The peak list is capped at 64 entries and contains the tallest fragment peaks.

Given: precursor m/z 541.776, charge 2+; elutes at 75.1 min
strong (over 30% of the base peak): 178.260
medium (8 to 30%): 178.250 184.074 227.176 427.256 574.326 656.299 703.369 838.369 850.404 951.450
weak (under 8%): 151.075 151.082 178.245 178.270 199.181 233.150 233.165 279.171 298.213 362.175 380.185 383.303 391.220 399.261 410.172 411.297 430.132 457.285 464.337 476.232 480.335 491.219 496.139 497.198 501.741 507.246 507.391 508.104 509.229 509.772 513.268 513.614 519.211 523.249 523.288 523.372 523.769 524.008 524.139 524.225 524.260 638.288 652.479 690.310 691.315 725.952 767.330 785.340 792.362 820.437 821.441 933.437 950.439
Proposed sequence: ILAEFEM(ox)TL (high, 99%)
Modifications: oxidation on M7 | Chemical formula: C49H79N9O16S | Monoisotopic mass: 1081.5365 Da | Explained intensity: 39% | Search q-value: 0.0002 | Neutral mass: 1081.537 Da | Residues the ladder does not order: none
Fragment ions: [(199.181, "a2"), (227.176, "b2"), (233.150, "y2"), (298.213, "b3"), (362.175, "y3-H2O"), (380.185, "y3"), (399.261, "a4"), (427.256, "b4"), (491.219, "y4-H2O"), (509.229, "y4"), (574.326, "b5"), (638.288, "y5-H2O"), (656.299, "y5"), (703.369, "b6"), (767.330, "y6-H2O"), (785.340, "y6"), (838.369, "y7-H2O"), (850.404, "b7"), (933.437, "b8-H2O"), (951.450, "b8")]

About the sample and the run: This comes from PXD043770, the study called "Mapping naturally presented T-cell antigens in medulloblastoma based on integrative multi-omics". The sample was obtained from Homo sapiens. Conditions of this sample: material: brain tumor tissue; clinical group: medulloblastoma; extract: HLA class I immunoprecipitation (W6/32). Was there a digestion step? No, the peptides were measured without protease treatment. Instrument used: Orbitrap Fusion Lumos. Fragmentation used: CID.